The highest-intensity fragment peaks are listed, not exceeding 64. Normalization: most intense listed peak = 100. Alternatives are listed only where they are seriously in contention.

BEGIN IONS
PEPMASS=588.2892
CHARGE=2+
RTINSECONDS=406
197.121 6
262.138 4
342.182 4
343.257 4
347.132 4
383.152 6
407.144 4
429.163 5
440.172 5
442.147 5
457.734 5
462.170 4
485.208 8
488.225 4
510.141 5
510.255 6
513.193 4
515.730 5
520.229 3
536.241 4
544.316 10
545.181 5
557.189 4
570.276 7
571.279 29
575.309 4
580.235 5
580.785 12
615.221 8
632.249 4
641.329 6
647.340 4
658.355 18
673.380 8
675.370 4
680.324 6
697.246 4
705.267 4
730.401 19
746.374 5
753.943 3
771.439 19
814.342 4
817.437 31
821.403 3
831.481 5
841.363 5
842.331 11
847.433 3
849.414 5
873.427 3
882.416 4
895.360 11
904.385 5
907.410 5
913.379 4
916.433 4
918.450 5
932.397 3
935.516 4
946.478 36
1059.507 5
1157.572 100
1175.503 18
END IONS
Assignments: y6 at 673.38; y7 at 730.40; y8 at 817.44; y9 at 946.48; b6 at 632.25; b4-NH3 at 429.16; b6-NH3 at 615.22; b8-H2O at 841.36; b9-NH3 at 913.38
Best candidate: QTESGEQVAVK - firm
Modifications: none
Formula: C48H82N14O20
Mass error: -16.3 ppm
Cleavages seen: 5 of 10
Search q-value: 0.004
Order not fixed by the main ion series: Q1-T2, Q7-K11

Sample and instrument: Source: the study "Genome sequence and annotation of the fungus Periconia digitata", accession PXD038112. Organism of origin: Periconia digitata. Recorded for this sample: strain: Y3 (CNCM I-4278); material: mycelium. The digesting enzyme was trypsin. What were the spectra measured on? timsTOF Pro.